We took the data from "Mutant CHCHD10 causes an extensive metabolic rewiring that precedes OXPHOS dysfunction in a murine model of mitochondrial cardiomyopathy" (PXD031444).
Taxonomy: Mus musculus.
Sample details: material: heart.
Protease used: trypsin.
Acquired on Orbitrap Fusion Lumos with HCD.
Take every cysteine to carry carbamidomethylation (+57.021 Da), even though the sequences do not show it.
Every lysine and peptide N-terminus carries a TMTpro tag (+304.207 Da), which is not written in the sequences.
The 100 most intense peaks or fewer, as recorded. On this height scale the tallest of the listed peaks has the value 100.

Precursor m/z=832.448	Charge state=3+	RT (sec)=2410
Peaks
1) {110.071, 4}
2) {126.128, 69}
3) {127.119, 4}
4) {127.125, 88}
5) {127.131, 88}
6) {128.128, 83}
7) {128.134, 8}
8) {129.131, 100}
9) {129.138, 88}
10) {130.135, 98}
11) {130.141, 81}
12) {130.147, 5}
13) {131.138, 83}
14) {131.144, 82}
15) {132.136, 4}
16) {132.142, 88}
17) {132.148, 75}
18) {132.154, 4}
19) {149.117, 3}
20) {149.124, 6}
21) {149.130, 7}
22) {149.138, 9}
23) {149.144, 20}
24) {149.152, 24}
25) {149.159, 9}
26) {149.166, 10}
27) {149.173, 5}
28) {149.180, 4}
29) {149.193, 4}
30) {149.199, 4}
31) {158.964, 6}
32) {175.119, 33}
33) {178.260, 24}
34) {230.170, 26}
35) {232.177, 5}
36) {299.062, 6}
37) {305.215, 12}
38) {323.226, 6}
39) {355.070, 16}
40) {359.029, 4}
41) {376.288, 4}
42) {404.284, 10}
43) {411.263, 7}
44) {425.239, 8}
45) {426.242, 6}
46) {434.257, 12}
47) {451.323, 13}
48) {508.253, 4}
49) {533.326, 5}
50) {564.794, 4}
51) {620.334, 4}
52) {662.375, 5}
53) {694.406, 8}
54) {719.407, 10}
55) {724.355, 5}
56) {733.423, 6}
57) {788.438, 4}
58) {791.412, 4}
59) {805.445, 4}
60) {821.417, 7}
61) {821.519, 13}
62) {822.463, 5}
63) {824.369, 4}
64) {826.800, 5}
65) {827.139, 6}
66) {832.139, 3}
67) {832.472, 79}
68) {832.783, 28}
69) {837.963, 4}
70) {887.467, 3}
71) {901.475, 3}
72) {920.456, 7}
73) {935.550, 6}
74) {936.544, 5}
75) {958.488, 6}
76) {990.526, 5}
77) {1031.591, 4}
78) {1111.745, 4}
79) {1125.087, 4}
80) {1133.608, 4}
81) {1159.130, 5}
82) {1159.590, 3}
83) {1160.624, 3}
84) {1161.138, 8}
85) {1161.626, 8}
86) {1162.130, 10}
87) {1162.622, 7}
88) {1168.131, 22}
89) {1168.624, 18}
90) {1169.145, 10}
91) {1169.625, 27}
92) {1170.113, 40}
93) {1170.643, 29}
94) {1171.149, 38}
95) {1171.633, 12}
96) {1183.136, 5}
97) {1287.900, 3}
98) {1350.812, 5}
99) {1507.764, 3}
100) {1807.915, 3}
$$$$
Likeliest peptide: VEEEEERNQILQNEK, 90%
Modifications: only the fixed ones
Calculated mass: 2494.3160 Da
Share of listed intensity explained: 61%
Backbone bonds with an ion: 11 of 14
Taxon: Mus musculus
Precursor neutral mass: 2494.322 Da
Fragment matches: 126.128 -> tag reporter, 127.119 -> tag reporter, 127.125 -> tag reporter, 127.131 -> tag reporter, 128.128 -> tag reporter, 128.134 -> tag reporter, 129.131 -> tag reporter, 129.138 -> tag reporter, 130.135 -> tag reporter, 130.141 -> tag reporter, 130.147 -> tag reporter, 131.138 -> tag reporter, 131.144 -> tag reporter, 132.136 -> tag reporter, 132.142 -> tag reporter, 132.148 -> tag reporter, 132.154 -> tag reporter, 305.215 -> tag ion, 376.288 -> a1, 404.284 -> b1, 451.323 -> y1, 533.326 -> b2, 662.375 -> b3, 694.406 -> y3, 724.355 -> b9^2, 788.438 -> y10^2, 791.412 -> b4, 805.445 -> y4-17, 822.463 -> y4, 901.475 -> b12^2, 920.456 -> b5, 935.550 -> y5, 958.488 -> b13^2
Likely also present: EWLEQHKDKVDR, 3+, precursor 832.48. Ions: 175.119 -> y1, 620.334 -> b2, 733.423 -> b3, 821.519 -> y4, 936.544 -> y5, 990.526 -> b5